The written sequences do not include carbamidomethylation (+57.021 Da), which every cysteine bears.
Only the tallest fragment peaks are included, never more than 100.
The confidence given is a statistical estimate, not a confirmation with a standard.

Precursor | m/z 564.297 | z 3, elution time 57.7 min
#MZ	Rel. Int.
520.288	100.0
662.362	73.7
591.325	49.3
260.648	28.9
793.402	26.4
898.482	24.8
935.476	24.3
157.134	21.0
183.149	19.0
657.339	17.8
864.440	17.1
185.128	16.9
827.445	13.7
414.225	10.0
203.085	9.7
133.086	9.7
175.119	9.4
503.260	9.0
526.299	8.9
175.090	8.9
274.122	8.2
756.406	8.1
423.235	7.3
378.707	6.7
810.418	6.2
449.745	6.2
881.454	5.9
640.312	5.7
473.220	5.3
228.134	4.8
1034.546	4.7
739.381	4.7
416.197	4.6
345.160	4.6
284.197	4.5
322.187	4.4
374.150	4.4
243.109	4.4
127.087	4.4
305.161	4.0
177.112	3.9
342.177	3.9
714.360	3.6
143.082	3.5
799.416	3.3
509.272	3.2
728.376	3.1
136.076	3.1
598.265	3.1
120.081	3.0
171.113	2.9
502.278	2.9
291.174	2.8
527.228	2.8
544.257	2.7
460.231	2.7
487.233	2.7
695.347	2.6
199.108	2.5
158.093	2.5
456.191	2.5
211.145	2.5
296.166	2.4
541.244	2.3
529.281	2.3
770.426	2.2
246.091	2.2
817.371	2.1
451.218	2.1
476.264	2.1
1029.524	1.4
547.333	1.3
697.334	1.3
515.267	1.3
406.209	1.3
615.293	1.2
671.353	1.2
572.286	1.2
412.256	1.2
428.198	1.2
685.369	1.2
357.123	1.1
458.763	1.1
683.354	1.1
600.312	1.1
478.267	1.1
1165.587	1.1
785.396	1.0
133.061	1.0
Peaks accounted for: Imm-F 120.081, internal AA 143.082, a2 157.134, y1-NH3 158.093, internal VA 171.113, internal AM-CO 175.090, y1 175.119, b2 185.128, internal PT 199.108, internal AM 203.085, internal VQ 228.134, internal QN 243.109, internal NM 246.091, y4++ 260.648, internal AAM 274.122, b3 284.197, y5++ 296.166, y2-NH3 305.161, y2 322.187, internal VQN 342.177, internal NMV 345.160, internal QNM 374.150, y3-NH3 406.209, b4 412.256, internal NMVA 416.197, y3 423.235, internal VQNM 473.220, y4-H2O 502.278, y4-NH3 503.260, b5-NH3 509.272, y4 520.288, b5 526.299, y5 591.325, y12++ 640.312, b6 657.339, y6 662.362, y13-H2O++ 695.347, b7-NH3 739.381, b7 756.406, y7 793.402, y15++ 810.418, b8 827.445, y8 864.440, b9-NH3 881.454, b9 898.482, y9 935.476, b10 1029.524, y10 1034.546, y11 1165.587
Putative peptide: ALVQNMVAAMAAPTFR
Assignment confidence: confident
Modifications: none | Chemical formula: C74H123N21O20S2 | Bond coverage: 15 of 15 | From protein: Dihydrolipoamide acetyltransferase component of pyruvate dehydrogenase complex (odhB, P74510) | Residues: 222-237 | Order taken from the database: none

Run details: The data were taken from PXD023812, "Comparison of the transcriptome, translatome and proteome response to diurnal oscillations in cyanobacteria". Organism of origin: Synechocystis sp. PCC 6803 substr. GT-I. The sample: strain: PCC 6803 substrain GT-I; material: cells; medium: BG-11; setting: turbidostat photobioreactor, artificial day-night light regime, 7% CO2. The proteins had been digested by trypsin. Instrument: Q Exactive HF; fragmentation: HCD.